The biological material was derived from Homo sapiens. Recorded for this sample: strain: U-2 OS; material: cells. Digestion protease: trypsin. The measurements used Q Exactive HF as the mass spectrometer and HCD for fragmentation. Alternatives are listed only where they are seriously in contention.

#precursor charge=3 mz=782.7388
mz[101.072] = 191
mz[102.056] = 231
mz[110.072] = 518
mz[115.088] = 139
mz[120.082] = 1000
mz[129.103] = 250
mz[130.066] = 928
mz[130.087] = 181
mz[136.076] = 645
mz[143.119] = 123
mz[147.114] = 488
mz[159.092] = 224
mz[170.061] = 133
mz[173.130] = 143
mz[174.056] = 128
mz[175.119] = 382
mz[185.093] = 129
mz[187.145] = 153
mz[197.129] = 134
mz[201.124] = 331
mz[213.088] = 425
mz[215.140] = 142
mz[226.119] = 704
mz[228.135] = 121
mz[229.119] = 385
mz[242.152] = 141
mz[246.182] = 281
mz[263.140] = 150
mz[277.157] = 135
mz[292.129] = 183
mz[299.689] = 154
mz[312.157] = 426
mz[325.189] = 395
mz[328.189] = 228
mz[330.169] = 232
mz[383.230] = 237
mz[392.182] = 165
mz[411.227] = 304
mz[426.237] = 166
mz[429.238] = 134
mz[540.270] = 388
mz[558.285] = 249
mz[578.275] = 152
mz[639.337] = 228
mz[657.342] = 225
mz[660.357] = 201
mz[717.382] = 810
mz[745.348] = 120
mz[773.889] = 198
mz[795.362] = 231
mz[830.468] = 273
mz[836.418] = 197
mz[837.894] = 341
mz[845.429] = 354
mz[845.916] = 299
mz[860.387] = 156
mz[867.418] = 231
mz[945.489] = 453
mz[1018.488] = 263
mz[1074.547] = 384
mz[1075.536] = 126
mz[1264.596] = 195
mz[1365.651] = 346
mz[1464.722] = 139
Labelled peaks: 147.114 [y1 +K]; 246.182 [y2 +V]; 660.357 [y6]; 717.382 [y7 +G]; 830.468 [y8 +I]; 945.489 [y9 +D]; 1074.547 [y10 +E]; 1264.596 [y11 +W[Trp->Kynurenin]]; 1365.651 [y12 +T]; 1464.722 [y13 +V]; 845.429 [y15++ +PQ]; 330.169 [b3 +ETV]; 429.238 [b4 +V]; 558.285 [b5 +E]; 657.342 [b6 +V]; 129.103 [y1-H2O]; 130.087 [y1-NH3]; 836.418 [y15-H2O++]; 213.088 [b2-H2O]; 312.157 [b3-H2O]; 411.227 [b4-H2O]; 540.270 [b5-H2O]; 639.337 [b6-H2O]; 102.056 [a1]; 173.130 [int. TV-CO]; 197.129 [int. VP]; 201.124 [int. TV]; 226.119 [int. PQ]; 228.135 [int. QV]; 229.119 [int. VE]; 292.129 [int. TW[Trp->Kynurenin]]; 325.189 [int. VPQ]; 328.189 [int. VVE]; 426.237 [int. PQVT]; 101.072 [Q immonium]; 159.092 [W immonium]
Likeliest peptide: ETVVEVPQVTW[Trp->Kynurenin]EDIGGLEDVK 90%
Modifications: oxidation to kynurenine on W11; Precursor error: +13.1 ppm; Protein: Transitional endoplasmic reticulum ATPase (VCP, P55072); Residues the ladder does not order: E1-V3, P7-Q8, G16-D19